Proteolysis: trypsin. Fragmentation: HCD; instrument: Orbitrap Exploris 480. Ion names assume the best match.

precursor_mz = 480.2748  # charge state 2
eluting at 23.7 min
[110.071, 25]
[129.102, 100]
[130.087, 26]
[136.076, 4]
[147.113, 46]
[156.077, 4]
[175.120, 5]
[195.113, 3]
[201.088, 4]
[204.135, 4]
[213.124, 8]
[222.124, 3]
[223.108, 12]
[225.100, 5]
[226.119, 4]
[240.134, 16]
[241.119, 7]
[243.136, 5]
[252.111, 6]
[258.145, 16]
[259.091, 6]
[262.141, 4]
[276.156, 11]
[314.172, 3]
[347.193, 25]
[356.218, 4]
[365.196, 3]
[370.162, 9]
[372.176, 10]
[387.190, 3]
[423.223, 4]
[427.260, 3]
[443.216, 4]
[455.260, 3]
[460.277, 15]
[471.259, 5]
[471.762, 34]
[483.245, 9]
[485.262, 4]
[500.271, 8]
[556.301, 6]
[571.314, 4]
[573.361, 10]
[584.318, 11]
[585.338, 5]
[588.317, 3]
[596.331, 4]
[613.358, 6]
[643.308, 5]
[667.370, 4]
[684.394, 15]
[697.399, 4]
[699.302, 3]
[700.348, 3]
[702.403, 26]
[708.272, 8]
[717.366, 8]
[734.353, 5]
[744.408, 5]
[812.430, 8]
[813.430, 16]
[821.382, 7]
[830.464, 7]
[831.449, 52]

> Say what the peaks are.
y1 +K at 147.11; y2 +E at 276.16; y3 +A at 347.19; y4 +I at 460.28; y5 +I at 573.36; y6 +E at 702.40; y7 +E at 831.45; b2 +KE at 258.15; b3 +E at 387.19; b4 +I at 500.27; b5 +I at 613.36; b6 +A at 684.39; b7 +E at 813.43; y1-H2O at 129.10; y1-NH3 at 130.09; b2-H2O at 240.13; b2-NH3 at 241.12; b3-NH3 at 370.16; b4-NH3 at 483.25; b5-NH3 at 596.33; b6-NH3 at 667.37; parent-NH3^2+ at 471.76; internal-AE at 201.09; internal-EI at 243.14; internal-EE at 259.09; internal-IAE at 314.17; internal-EII at 356.22; internal-EEI at 372.18; internal-EEII at 485.26

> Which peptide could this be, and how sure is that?
KEEIIAEK
Posterior probability: 99%
Close rivals: nothing close